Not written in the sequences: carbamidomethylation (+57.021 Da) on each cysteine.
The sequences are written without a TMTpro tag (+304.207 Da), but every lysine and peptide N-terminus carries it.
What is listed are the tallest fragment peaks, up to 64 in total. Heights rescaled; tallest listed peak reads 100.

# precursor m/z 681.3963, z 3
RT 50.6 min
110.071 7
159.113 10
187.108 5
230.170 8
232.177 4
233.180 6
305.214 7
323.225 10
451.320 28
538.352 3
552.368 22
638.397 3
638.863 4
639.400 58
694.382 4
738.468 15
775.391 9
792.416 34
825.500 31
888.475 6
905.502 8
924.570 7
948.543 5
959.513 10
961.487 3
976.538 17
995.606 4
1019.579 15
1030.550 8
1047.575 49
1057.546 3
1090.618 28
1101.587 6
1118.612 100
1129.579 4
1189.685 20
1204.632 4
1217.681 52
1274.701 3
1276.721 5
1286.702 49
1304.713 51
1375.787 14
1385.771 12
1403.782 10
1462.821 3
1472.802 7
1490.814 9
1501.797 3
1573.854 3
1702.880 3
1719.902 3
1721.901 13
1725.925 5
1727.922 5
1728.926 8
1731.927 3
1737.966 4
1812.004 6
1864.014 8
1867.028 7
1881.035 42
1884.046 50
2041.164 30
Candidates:
  SREDLAAAVSVSTK (0.99)
Chemical formula: C75[13C]14H154N20[15N]4O29
Theoretical neutral mass: 2041.1665 Da
Mass error: +0.3 ppm
Cleavages seen: 10 of 13
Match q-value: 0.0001
Observed mass: 2041.167 Da
Residues whose order the peaks leave open: S1-D4
Assigned peaks: VS-28 internal = 159.113 | VS internal = 187.108 | tag ion = 305.214 | y1 = 451.320 | y2 = 552.368 | y3 = 639.400 | y4 = 738.468 | b4-17 = 775.391 | b4 = 792.416 | y5 = 825.500 | b5-17 = 888.475 | b5 = 905.502 | y6 = 924.570 | a6 = 948.543 | b6-17 = 959.513 | b6 = 976.538 | y7 = 995.606 | a7 = 1019.579 | b7-17 = 1030.550 | b7 = 1047.575 | a8 = 1090.618 | b8-17 = 1101.587 | b8 = 1118.612 | a9 = 1189.685 | b9 = 1217.681 | a10 = 1276.721 | b10-18 = 1286.702 | b10 = 1304.713 | a11 = 1375.787 | b11-18 = 1385.771 | b11 = 1403.782 | a12 = 1462.821 | b12-18 = 1472.802 | b12 = 1490.814 | b13-18 = 1573.854

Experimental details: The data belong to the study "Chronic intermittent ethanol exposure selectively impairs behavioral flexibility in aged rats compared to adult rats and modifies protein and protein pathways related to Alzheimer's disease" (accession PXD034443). Sample: Rattus norvegicus. Conditions of this sample: material: hippocampus; time: aged (70 weeks old at start); tmt mix: ethanol gavage and water gavage rats; fraction: 3. enzyme=trypsin. MS instrument: Q Exactive HF.